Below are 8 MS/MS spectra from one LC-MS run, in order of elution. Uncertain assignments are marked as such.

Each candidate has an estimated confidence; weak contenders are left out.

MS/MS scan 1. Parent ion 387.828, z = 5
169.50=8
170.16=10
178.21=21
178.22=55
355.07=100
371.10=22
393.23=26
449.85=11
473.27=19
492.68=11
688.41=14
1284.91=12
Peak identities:
393.23: y8(2+)
473.27: y5
688.41: y7
Proposed peptide: K(gg)KPQKVAGGAAPSKPASAK [20%]; or KK(gg)PQKVAGGAAPSKPASAK [20%]; or KKPQK(gg)VAGGAAPSKPASAK [15%]
The peaks do not settle the modification site.

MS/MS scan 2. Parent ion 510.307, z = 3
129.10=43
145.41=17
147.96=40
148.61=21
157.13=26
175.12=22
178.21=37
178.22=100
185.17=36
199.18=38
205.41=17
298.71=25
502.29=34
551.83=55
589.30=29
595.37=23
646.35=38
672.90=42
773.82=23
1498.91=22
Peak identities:
157.13: a2
175.12: y1
551.83: y10(2+)
595.37: y5
672.90: y11(2+)
Proposed peptide: ALK(gg)VALSHHLVAR [90%]
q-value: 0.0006
Organism: Homo sapiens

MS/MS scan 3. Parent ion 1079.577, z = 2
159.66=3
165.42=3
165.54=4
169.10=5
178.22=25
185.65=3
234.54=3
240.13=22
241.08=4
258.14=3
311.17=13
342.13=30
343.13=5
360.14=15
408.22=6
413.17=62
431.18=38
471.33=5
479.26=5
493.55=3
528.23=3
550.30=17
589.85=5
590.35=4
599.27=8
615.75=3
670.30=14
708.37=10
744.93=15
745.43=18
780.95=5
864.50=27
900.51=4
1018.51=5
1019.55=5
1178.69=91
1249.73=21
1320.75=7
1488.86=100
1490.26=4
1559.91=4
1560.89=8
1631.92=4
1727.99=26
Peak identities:
169.10: internal AP
240.13: internal APA
241.08: b2-H2O
311.17: internal APAA
342.13: b3-H2O
360.14: b3
408.22: internal PAAPA
413.17: b4-H2O
431.18: b4
471.33: y4
479.26: internal PAAPAA
528.23: b5
589.85: y10(2+)
599.27: b6
670.30: b7
708.37: internal PPAEK(gg)A
744.93: y14(2+)
745.43: y14(2+) 13C
864.50: y17(2+)
1178.69: y10
1249.73: y11
1320.75: y12
1488.86: y14
1559.91: y15
1727.99: y17
Proposed peptide: (ac)-SETAPAAPAAAPPAEK(gg)APVKK [85%]
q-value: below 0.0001
Organism: Homo sapiens

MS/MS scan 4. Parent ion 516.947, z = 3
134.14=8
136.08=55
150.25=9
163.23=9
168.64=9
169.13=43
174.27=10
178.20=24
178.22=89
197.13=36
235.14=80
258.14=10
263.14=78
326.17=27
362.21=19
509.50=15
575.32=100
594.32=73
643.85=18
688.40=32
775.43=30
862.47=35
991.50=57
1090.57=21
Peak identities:
136.08: Imm-Y
169.13: internal VP-CO
197.13: internal VP
235.14: a2
258.14: y2-H2O
263.14: b2
326.17: internal PVE
362.21: b3
575.32: y4
594.32: y10(2+)
643.85: y11(2+)
688.40: y5
775.43: y6
862.47: y7
991.50: y8
1090.57: y9
Proposed peptide: YVVPVESSLGK(gg)EK [98%]
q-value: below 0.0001
Organism: Homo sapiens

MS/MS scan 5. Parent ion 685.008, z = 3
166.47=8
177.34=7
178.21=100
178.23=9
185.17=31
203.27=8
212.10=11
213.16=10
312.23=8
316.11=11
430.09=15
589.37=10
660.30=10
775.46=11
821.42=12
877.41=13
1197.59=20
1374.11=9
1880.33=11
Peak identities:
185.17: a2
213.16: b2
316.11: internal AED
589.37: y4
775.46: y5
1197.59: y8
Proposed peptide: LVAEDLSQDC(cam)FWTK(gg)VK [85%]
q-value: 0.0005
Organism: Homo sapiens

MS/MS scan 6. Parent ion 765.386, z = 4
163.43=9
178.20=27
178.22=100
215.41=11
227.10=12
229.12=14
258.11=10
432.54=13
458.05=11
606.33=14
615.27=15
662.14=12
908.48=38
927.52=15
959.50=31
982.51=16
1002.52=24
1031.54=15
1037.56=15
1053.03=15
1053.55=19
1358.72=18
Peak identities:
229.12: b2
615.27: b5
908.48: y15(2+)
1002.52: y17(2+)
1031.54: y8
1358.72: y11
Proposed peptide: VEEQEPELTSTPNFVVEVIKNDDGK(gg)K [50%]; or VEEQEPELTSTPNFVVEVIK(gg)NDDGKK [40%]
The peaks do not settle the modification site.
Organism: Homo sapiens

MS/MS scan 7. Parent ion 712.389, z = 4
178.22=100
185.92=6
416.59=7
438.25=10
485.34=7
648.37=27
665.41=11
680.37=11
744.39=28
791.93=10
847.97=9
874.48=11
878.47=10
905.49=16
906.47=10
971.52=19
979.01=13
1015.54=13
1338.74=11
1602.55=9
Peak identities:
438.25: b4
847.97: y15(2+)
878.47: y8
905.49: y16(2+)
979.01: y17(2+)
1338.74: y12
Proposed peptide: RPPSPIK(gg)FDLNEPLHLSFLQNAAK [90%]
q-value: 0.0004
Organism: Homo sapiens

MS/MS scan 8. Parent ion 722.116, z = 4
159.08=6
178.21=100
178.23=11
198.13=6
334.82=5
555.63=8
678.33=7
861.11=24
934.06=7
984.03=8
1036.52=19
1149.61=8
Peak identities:
159.08: b2
678.33: y6
1036.52: y10
1149.61: y11
Proposed peptide: SAFPFSDK(gg)LGELSDKIGSTIDDTISK [30%]; or SAFPFSDKLGELSDK(gg)IGSTIDDTISK [30%]
The peaks do not settle the modification site.

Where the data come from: Organism: Homo sapiens. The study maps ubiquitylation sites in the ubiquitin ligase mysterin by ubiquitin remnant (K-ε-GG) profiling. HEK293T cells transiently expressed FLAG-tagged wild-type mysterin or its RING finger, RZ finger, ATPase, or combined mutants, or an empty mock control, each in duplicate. HEK293T lysates trypsin-digested; K-ε-GG ubiquitin remnant peptides enriched (PTMScan kit); EASY-nLC 1200 C18 120-min gradient; Orbitrap Fusion Lumos DDA, HCD 30%. Sample conditions: strain: HEK293T; material: cells; extract: K-ε-GG ubiquitin remnant peptide enrichment. Digestion of the proteins employed trypsin. Acquired on Orbitrap Fusion Lumos with HCD.